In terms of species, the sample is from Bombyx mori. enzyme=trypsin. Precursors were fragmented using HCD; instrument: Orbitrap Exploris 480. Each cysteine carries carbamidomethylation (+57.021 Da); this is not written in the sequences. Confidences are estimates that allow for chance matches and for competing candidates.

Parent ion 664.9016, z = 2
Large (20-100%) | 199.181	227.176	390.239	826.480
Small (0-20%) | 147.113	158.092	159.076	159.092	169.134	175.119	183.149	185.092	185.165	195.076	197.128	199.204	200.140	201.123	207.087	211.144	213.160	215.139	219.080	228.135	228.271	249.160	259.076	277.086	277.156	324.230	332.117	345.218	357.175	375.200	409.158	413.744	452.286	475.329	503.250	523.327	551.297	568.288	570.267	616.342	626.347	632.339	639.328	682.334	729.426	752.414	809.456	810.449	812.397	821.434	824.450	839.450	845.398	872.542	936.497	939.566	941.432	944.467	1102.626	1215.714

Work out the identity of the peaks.
y7 (826.480), b2 (227.176), a2 (199.181), b3 (390.239), y9 (1102.626), int(LY-CO) (249.160), y8 (939.566), y7++ (413.744), y1 (175.119), int(IP-CO) (183.149), y5 (616.342), y7-NH3 (809.456), int(IP) (211.144), int(LY) (277.156), y6 (729.426), int(IPL) (324.230), int(PLLQ) (452.286), y10 (1215.714), int(PLLQA) (523.327), y3 (375.200), y1-NH3 (158.092)

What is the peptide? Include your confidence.
  LLYIPLLQAER, confident

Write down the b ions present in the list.
b2 and b3.

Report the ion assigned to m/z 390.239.
m/z 390.239 = b3; the first 3 residues (LLY), charge 1+.

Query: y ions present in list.
y1, y3, y5, y6, y7, y8, y9 and y10.

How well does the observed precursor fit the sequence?
We calculate m/z 664.9005, so the error is +1.7 ppm.